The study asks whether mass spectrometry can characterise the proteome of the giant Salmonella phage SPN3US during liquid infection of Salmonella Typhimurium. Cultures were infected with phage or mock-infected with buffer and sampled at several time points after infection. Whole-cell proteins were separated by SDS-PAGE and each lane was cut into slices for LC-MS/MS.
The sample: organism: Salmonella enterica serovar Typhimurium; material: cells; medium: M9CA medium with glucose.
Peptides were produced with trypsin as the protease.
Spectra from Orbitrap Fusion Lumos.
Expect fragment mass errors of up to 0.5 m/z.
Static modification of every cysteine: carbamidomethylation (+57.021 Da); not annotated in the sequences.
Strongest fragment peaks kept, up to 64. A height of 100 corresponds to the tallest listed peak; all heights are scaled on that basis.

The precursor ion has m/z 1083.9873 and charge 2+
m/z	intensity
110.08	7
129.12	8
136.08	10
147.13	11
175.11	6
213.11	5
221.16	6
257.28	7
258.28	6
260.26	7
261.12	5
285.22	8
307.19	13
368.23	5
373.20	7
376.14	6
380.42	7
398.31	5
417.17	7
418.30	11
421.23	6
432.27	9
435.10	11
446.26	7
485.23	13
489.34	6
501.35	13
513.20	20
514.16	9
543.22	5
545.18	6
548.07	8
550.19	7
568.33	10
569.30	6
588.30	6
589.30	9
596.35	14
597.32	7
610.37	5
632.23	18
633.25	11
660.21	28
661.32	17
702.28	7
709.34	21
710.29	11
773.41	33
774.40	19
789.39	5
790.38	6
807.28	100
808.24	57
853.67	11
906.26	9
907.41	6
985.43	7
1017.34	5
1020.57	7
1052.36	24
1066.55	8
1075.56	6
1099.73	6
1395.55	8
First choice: VEM(ox)HFLPDIYVPCDQCK - 99%
Monoisotopic mass: 2165.9584 Da
Intensity explained: 59%
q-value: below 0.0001
Annotated peaks:
147.13 → y1
307.19 → y2
435.10 → y3
550.19 → y4
807.28 → y6
906.26 → y7
376.14 → b3
513.20 → b4
660.21 → b5
773.41 → b6
985.43 → b8
129.12 → y1-H2O
417.17 → y3-H2O
418.30 → y3-NH3
789.39 → y6-H2O
790.38 → y6-NH3
1052.36 → y8-NH3
485.23 → a4
632.23 → a5
110.08 → H immonium
136.08 → Y immonium
514.16 → b4 M+1
774.40 → b6 M+1
808.24 → y6 M+1
907.41 → y7 M+1